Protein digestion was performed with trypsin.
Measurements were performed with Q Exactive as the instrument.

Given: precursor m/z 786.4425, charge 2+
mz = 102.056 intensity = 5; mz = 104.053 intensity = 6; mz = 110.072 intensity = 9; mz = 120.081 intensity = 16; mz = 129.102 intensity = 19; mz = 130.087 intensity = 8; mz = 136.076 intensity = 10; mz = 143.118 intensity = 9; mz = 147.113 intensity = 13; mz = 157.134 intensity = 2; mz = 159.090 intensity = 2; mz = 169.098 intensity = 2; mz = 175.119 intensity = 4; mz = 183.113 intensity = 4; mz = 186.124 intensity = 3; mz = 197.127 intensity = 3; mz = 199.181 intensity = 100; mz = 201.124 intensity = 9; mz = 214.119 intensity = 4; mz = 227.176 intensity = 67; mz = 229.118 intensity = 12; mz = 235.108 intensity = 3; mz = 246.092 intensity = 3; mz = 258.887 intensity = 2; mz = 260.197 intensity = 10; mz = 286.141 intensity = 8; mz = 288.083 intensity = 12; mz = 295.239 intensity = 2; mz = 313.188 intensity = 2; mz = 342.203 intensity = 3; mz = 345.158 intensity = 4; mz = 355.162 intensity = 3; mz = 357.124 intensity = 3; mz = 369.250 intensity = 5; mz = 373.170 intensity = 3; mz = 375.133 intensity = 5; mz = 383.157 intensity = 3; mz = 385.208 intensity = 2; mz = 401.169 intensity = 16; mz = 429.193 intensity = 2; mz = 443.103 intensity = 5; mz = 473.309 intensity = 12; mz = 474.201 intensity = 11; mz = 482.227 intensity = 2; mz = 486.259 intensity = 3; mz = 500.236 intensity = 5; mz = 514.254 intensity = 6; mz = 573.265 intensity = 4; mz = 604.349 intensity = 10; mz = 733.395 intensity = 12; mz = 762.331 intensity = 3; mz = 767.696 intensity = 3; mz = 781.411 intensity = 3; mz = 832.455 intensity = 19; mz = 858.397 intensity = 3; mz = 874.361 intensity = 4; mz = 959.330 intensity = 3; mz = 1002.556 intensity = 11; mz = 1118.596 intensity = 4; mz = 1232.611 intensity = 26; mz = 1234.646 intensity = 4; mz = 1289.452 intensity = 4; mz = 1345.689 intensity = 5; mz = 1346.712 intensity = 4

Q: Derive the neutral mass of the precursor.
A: 1570.870 Da, calculated as (m/z − 1.00728) × 2.

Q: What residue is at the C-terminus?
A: K = lysine.

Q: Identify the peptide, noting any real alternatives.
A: ILIDDGLVEMNVLK
Confidence: 0.99

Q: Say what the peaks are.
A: 147.113 (y1) | 260.197 (y2) | 473.309 (y4) | 604.349 (y5) | 733.395 (y6) | 832.455 (y7) | 1002.556 (y9) | 1232.611 (y11) | 1345.689 (y12) | 227.176 (b2) | 129.102 (y1-H2O) | 130.087 (y1-NH3) | 199.181 (a2) | 186.124 (internal NV-CO) | 201.124 (internal ID-CO) | 214.119 (internal NV) | 229.118 (internal ID) | 246.092 (internal MN) | 286.141 (internal DGL) | 288.083 (internal DDG) | 342.203 (internal LID) | 345.158 (internal MNV) | 357.124 (internal EMN-H2O) | 375.133 (internal EMN) | 385.208 (internal DGLV) | 401.169 (internal IDDG) | 474.201 (internal VEMN) | 102.056 (E immonium) | 104.053 (M immonium)

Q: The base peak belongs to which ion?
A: m/z 199.181 is due to a2, that is, the first 2 residues (IL), charge 1+, minus CO.

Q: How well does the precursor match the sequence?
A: The calculated m/z is 786.4393, so the error is +4.1 ppm.

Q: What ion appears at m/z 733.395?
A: Assignment for m/z 733.395: y6, i.e. the last 6 residues (EMNVLK), charge 1+.

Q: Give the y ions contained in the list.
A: y1, y2, y4, y5, y6, y7, y9, y11 and y12.